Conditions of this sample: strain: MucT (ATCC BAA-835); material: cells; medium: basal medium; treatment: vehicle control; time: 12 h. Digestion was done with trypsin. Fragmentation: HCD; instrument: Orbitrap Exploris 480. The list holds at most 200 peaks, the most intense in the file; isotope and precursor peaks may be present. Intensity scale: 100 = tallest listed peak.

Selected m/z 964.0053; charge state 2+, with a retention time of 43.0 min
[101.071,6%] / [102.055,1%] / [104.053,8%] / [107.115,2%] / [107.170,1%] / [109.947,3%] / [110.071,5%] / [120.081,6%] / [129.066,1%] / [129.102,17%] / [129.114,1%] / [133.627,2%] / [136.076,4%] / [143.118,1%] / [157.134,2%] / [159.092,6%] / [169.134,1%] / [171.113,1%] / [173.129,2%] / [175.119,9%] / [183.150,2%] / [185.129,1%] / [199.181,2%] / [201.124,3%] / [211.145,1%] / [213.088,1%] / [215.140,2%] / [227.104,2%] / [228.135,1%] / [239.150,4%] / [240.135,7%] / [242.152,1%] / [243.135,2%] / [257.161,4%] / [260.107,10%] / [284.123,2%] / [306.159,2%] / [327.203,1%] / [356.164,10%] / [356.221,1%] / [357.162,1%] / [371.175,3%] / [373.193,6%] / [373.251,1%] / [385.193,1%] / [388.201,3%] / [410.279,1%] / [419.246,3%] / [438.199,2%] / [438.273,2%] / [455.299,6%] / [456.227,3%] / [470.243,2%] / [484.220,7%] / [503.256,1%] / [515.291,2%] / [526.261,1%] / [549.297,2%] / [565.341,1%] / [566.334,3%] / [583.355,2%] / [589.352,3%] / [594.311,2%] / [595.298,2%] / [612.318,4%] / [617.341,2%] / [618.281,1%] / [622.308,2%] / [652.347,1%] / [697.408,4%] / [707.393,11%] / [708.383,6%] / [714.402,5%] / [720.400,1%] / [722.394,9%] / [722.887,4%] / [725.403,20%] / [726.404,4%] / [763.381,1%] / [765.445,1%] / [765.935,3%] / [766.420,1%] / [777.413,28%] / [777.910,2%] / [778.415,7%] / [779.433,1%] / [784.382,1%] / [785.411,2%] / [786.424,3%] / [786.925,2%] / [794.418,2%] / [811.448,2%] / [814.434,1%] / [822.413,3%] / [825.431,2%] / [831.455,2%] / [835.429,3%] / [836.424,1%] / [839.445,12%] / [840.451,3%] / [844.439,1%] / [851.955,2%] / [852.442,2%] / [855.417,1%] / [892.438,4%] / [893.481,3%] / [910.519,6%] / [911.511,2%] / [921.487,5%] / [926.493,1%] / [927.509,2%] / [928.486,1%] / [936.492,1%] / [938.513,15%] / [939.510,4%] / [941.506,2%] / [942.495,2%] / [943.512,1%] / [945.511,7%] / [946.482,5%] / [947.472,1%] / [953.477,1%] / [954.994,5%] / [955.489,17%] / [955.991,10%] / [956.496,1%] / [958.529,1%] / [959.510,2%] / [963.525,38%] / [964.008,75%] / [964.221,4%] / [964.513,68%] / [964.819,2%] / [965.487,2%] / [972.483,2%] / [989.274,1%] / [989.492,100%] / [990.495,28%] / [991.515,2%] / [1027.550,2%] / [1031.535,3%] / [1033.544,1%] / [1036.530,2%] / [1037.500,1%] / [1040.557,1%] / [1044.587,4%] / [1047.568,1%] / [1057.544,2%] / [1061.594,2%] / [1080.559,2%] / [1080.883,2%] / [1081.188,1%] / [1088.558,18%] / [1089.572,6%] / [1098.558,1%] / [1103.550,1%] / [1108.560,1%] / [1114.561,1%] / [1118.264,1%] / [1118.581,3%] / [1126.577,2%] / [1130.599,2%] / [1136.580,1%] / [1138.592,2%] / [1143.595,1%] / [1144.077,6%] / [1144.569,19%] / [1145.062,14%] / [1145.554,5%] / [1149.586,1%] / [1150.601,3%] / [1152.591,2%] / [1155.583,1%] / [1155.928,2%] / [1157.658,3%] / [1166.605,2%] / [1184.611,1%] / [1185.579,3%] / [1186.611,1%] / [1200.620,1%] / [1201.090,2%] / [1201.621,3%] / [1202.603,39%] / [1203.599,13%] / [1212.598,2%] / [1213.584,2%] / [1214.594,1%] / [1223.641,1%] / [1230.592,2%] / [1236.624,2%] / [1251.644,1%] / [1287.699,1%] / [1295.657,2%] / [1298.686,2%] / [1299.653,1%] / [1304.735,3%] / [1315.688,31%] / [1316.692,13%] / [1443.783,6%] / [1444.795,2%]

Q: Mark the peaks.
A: y9 = 989.49, precursor²⁺ = 964.01, precursor²⁺ iso1 = 964.51, y11 = 1202.60, y12 = 1315.69, y9 iso1 = 990.50, y7 = 777.41, b6 = 725.40, y10 = 1088.56, precursor-NH3²⁺ = 955.49, b8 = 938.51, y11 iso1 = 1203.60, y12 iso1 = 1316.69, b7 = 839.45, b6-H2O = 707.39, MQ internal = 260.11, precursor-NH3²⁺ iso1 = 955.99, b3 = 356.16, y1 = 175.12, y13²⁺ = 722.39, imm. M = 104.05, b4 = 484.22, y7 iso1 = 778.42, y13 = 1443.78, imm. Q = 101.07, a8 = 910.52, b6-NH3 = 708.38, IMQ internal = 373.19, KLNV internal = 455.30, b8-NH3 = 921.49, precursor-H2O²⁺ = 954.99, QK internal = 257.16, b8 iso1 = 939.51, b6 iso1 = 726.40, a6 = 697.41, b5 = 612.32, y8 = 892.44, y11-NH3 = 1185.58, y3 = 419.25, MQK internal = 388.20, y5 = 589.35, y14²⁺ = 786.42, b7-NH3 = 822.41, b10 = 1150.60, b7 iso1 = 840.45, a4 = 456.23, y13 iso1 = 1444.80, y2 = 306.16, b5-NH3 = 595.30, a7 = 811.45, y14²⁺ iso1 = 786.93, b5-H2O = 594.31, LN internal = 228.14, GI-CO internal = 143.12, GI internal = 171.11, precursor-NH3²⁺ iso2 = 956.50, PD internal = 213.09, LNV internal = 327.20, imm. R = 129.11

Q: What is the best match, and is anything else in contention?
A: [Gln->pyro-Glu]-QIMQKLNVPDGMGIIMR, probability 99%
Apparently also in the isolation window: SLLQKSGISFPEGATAFLVNGNSSLVVR (3+), giving b2 = 201.12, y9 = 945.51, y10 = 1044.59, b10 = 1061.59, y11 = 1157.66, b12 = 1287.70, y12 = 1304.74